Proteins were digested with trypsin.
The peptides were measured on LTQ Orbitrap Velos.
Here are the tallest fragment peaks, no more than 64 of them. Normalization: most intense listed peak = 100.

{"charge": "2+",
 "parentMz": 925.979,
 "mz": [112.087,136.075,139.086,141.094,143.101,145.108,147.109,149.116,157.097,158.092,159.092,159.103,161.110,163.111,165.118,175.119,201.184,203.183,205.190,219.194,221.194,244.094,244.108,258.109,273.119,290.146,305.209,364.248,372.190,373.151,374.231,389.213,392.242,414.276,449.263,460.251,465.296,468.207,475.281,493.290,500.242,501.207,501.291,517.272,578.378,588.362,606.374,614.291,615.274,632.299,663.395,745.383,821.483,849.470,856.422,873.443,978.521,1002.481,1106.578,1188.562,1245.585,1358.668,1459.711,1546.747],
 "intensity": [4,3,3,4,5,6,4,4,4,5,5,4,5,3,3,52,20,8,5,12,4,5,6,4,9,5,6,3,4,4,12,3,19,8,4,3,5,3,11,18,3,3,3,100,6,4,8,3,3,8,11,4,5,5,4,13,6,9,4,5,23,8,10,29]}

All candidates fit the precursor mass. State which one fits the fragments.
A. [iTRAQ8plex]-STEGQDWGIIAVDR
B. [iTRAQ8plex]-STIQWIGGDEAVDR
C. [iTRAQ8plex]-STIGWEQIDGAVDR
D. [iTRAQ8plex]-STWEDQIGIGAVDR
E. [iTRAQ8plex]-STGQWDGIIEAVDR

(C)

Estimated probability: 99%
Identified fragments: 517.272 y5+ | 175.119 y1+ | 1245.585 y11+ | 392.242 b1+ | 493.290 b2+ | 873.443 y8+ | 475.281 b2-H2O+ | 663.395 b4+ | 1459.711 y13+ | 273.119 y2-NH3+ | 1002.481 y9+ | 632.299 y6+ | 1358.668 y12+ | 606.374 b3+ | 578.378 a3+ | 244.108 int. GW | 978.521 b6+ | 159.092 imm(W) | 1188.562 y10+ | 244.094 int. DGA | 465.296 a2+ | 158.092 y1-NH3+ | 849.470 b5+ | 821.483 a5+ | 290.146 y2+ | 372.190 y3-NH3+ | 745.383 y7+ | 1106.578 b7+ | 258.109 int. EQ | 373.151 int. GWE | 856.422 y8-NH3+ | 112.087 imm(R-NH3) | 588.362 b3-H2O+ | 501.207 int. GWEQ | 615.274 y6-NH3+ | 364.248 a1+ | 614.291 y6-H2O+ | 389.213 y3+ | 500.242 y5-NH3+ | 460.251 y4+